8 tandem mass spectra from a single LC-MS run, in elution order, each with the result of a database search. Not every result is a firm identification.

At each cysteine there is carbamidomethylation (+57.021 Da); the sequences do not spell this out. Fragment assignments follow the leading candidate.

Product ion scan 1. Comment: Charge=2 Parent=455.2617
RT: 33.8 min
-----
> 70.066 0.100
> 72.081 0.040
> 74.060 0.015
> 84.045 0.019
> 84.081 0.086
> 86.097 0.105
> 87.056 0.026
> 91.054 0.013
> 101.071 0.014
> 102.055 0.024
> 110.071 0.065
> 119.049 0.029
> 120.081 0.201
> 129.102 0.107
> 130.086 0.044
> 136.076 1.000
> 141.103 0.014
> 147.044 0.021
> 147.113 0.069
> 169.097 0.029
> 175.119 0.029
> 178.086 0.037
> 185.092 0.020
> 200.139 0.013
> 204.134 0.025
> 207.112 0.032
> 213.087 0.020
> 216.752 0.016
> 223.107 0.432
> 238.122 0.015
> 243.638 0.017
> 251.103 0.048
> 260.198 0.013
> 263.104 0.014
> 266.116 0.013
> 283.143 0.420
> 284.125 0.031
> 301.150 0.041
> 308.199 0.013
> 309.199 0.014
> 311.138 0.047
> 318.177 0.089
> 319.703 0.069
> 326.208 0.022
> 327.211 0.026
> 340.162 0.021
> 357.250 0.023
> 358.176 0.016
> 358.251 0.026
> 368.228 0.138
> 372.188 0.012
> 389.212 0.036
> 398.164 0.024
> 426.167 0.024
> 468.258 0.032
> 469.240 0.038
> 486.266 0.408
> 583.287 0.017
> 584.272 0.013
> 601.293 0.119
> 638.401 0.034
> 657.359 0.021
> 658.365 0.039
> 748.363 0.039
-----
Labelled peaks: nothing assigned
Putative peptide: no reliable match

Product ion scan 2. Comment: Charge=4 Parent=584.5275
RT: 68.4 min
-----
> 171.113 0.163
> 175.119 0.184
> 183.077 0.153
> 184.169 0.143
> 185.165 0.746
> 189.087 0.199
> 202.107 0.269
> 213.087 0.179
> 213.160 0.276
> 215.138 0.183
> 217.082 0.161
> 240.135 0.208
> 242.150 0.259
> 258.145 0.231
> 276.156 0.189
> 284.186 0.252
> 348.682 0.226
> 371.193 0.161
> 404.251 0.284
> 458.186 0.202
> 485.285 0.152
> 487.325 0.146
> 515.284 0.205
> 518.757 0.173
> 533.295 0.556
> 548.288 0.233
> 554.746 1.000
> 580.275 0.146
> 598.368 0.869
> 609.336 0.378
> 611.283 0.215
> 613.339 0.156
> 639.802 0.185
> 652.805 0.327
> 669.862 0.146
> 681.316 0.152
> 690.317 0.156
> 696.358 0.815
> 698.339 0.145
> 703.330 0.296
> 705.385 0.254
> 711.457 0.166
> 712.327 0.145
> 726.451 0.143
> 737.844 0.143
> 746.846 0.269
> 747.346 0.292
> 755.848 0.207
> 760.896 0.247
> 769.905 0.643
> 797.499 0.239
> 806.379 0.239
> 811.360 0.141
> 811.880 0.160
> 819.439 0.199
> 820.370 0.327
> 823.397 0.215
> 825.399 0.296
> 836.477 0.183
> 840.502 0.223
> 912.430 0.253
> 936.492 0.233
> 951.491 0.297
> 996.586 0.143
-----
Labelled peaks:
276.156 → y2+
404.251 → y3+
533.295 → y4+
696.358 → y5+
348.682 → y5++
825.399 → y6+
912.430 → y7+
747.346 → y12++
811.360 → y13++
242.150 → b2+
371.193 → b3+
258.145 → y2-H2O+
515.284 → y4-H2O+
580.275 → parent-NH3++++
Putative peptide: IQEITEQLDITTSEYEKEK + a calcium ion in place of two protons (+37.947 Da) (site open)
Match confidence: 90%

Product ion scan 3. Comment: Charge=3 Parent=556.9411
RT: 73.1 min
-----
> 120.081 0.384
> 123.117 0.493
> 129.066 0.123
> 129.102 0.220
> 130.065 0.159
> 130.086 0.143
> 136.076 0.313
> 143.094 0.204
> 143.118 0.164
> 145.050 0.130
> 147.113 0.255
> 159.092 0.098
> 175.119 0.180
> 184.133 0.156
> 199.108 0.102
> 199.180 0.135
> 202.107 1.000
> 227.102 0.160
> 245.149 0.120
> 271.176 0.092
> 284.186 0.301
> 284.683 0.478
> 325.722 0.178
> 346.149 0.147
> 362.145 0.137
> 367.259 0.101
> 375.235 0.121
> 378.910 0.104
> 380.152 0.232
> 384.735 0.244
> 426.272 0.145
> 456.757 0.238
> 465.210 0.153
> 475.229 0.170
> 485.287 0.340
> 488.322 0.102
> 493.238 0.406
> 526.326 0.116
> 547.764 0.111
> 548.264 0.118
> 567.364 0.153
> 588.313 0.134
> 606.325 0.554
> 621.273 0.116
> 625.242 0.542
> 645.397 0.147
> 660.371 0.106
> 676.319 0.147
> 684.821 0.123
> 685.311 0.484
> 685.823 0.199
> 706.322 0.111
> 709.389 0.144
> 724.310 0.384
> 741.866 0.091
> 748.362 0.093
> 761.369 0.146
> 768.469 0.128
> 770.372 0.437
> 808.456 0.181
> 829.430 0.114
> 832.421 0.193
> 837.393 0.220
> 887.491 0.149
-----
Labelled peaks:
147.113 → y1+
465.210 → y4+
625.242 → y5+
724.310 → y6+
837.393 → y7+
380.152 → b3+
493.238 → b4+
606.325 → b5+
832.421 → b7+
129.102 → y1-H2O+
130.086 → y1-NH3+
362.145 → b3-H2O+
475.229 → b4-H2O+
588.313 → b5-H2O+
Putative peptide: (+42.01)-AHEILPELVCCSAK
Match confidence: 80%
Alternative assignments: none of these [20%]

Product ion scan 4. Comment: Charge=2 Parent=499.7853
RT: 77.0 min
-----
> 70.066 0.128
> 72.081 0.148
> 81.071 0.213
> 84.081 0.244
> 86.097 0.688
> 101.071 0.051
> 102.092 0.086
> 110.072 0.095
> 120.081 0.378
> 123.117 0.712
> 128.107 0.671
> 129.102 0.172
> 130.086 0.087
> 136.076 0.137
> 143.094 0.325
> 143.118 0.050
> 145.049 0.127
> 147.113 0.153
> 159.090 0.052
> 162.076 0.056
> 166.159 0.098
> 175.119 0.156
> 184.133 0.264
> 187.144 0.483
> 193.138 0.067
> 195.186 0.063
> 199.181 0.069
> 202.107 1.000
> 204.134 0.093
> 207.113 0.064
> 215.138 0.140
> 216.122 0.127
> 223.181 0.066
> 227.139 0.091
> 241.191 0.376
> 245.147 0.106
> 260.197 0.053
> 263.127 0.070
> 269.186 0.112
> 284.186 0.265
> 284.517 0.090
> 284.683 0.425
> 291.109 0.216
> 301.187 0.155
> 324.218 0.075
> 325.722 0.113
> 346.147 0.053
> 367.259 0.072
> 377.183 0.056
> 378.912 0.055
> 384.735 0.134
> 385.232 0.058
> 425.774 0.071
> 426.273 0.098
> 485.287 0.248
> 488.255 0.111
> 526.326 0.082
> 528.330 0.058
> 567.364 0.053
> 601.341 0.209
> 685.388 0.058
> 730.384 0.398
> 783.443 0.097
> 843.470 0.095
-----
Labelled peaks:
175.119 → y1+
488.255 → y4+
601.341 → y5+
730.384 → y6+
843.470 → y7+
269.186 → b2+
128.107 → a1+
241.191 → a2+
86.097 → L/I immonium
101.071 → Q immonium
Putative peptide: (+42.01)-LLELQNAR
Match confidence: 65%
Alternative assignments: none of these [35%]

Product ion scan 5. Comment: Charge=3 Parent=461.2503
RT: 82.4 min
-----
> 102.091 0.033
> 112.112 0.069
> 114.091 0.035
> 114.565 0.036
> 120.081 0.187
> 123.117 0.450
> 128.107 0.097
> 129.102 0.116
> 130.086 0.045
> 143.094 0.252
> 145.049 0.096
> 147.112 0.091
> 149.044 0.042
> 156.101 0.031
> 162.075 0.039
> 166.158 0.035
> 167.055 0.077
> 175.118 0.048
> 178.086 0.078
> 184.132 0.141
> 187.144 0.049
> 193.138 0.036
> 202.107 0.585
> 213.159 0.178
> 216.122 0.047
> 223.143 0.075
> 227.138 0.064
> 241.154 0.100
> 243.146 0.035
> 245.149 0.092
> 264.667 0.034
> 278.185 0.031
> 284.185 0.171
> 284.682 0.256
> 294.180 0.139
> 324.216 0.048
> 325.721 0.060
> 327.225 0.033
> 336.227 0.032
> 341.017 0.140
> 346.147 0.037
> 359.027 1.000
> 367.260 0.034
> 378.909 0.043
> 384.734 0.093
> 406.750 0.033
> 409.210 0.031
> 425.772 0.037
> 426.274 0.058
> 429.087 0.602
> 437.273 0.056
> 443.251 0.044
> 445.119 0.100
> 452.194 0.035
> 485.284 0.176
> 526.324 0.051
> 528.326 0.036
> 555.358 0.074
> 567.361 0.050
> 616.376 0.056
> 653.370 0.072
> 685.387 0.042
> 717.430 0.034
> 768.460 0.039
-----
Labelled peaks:
147.112 → y1+
294.180 → y2+
409.210 → y3+
241.154 → b2+
129.102 → y1-H2O+
130.086 → y1-NH3+
223.143 → b2-H2O+
336.227 → b3-H2O+
437.273 → b4-H2O+
112.112 → a1+
213.159 → a2+
120.081 → F immonium
Putative peptide: (+26.02)-ITITFQDKDFK
Match confidence: 40%
Alternative assignments: none of these [60%]

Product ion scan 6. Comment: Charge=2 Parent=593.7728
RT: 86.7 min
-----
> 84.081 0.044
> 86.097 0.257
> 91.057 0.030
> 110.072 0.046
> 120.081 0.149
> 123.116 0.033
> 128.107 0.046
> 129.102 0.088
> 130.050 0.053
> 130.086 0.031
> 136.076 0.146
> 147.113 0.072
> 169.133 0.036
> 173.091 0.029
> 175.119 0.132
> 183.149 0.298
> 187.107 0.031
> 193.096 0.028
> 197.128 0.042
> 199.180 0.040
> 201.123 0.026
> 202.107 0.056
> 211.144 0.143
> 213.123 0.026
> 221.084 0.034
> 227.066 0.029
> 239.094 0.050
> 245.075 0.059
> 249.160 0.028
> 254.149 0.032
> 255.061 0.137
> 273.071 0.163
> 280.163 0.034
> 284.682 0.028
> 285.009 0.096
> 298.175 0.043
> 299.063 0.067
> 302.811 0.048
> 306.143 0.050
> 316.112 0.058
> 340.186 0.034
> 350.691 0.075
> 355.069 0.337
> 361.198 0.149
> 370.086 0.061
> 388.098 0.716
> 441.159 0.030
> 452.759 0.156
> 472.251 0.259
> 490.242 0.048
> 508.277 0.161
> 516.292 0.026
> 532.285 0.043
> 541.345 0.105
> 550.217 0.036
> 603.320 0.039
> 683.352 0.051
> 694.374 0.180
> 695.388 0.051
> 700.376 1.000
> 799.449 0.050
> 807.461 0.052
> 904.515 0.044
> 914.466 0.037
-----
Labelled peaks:
175.119 → y1+
361.198 → y2+
490.242 → y3+
603.320 → y4+
700.376 → y5+
350.691 → y5++
799.449 → y6+
914.466 → y7+
273.071 → b2+
388.098 → b3+
683.352 → y5-NH3+
255.061 → b2-H2O+
370.086 → b3-H2O+
130.050 → a1+
245.075 → a2+
169.133 → int(VP-CO)
183.149 → int(PL-CO)
197.128 → int(VP)
211.144 → int(PL)
340.186 → int(PLE)
86.097 → L/I immonium
Putative peptide: (+42.01)-DDDVPLEWR
Match confidence: 75%
Alternative assignments: none of these [25%]

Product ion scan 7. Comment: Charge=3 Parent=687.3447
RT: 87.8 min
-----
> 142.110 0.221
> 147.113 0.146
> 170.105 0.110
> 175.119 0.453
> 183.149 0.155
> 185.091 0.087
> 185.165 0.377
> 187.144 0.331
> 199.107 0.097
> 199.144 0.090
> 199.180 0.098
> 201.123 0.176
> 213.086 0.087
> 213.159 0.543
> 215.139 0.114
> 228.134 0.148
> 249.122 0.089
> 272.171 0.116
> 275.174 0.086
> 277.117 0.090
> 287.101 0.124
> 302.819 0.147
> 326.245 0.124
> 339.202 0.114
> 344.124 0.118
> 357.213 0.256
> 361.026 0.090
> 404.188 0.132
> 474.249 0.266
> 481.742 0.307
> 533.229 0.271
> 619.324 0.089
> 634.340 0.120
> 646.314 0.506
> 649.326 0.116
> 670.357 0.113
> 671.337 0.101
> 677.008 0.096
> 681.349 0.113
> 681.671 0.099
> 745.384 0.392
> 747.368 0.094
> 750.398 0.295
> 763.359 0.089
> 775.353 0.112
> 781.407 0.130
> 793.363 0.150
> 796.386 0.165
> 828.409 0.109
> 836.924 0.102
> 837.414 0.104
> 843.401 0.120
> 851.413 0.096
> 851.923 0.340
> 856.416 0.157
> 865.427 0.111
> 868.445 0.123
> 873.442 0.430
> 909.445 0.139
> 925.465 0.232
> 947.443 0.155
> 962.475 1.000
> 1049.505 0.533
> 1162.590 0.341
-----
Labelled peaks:
175.119 → y1+
404.188 → y3+
533.229 → y4+
646.314 → y5+
745.384 → y6+
873.442 → y7+
634.340 → y11++
357.213 → b3+
793.363 → b7+
856.416 → y7-NH3+
843.401 → y15-H2O++
339.202 → b3-H2O+
170.105 → b3-H2O++
775.353 → b7-H2O+
649.326 → b12-H2O++
681.349 → parent-H2O+++
681.671 → parent-NH3+++
Putative peptide: KLDPDSIPSPIQVIENDR with an aluminium ion in place of three protons (+23.958 Da) (unlocalised)
Match confidence: 40%
Alternative assignments: none of these [60%]

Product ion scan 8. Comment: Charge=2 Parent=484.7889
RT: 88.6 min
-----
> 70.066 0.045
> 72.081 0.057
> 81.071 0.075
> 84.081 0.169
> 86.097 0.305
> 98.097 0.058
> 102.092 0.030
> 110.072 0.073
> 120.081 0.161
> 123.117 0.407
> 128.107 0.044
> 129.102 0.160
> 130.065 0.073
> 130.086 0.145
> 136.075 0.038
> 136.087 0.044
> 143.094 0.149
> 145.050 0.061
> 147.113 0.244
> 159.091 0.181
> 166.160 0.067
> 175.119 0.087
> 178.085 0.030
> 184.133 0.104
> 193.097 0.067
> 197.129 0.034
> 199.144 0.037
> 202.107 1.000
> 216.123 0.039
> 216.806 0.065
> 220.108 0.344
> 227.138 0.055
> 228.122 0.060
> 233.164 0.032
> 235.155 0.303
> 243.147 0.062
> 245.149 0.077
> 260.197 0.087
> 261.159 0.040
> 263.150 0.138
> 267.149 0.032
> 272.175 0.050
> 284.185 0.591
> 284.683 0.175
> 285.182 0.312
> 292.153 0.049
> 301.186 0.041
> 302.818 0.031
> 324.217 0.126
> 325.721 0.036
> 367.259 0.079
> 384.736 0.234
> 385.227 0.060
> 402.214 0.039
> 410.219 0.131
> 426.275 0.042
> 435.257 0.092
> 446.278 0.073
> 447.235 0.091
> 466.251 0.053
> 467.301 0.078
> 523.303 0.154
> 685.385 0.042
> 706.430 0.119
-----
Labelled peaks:
147.113 → y1+
260.197 → y2+
446.278 → y3+
706.430 → y5+
263.150 → b2+
410.219 → b3+
523.303 → b4+
129.102 → y1-H2O+
130.086 → y1-NH3+
98.097 → a1+
235.155 → a2+
72.081 → V immonium
84.081 → K-NH3 immonium
86.097 → L/I immonium
110.072 → H immonium
120.081 → F immonium
159.091 → W immonium
Putative peptide: (+26.02)-VHFLWIK
Match confidence: 85%
Alternative assignments: none of these [15%]
Backbone bonds with an ion: 5 of 6

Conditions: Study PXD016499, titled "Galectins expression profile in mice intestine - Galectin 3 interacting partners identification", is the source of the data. Sample species: Mus musculus. Sample details: strain: C57BL/6; material: jejunum enterocytes. Proteolysis: trypsin. Spectra were acquired by HCD fragmentation.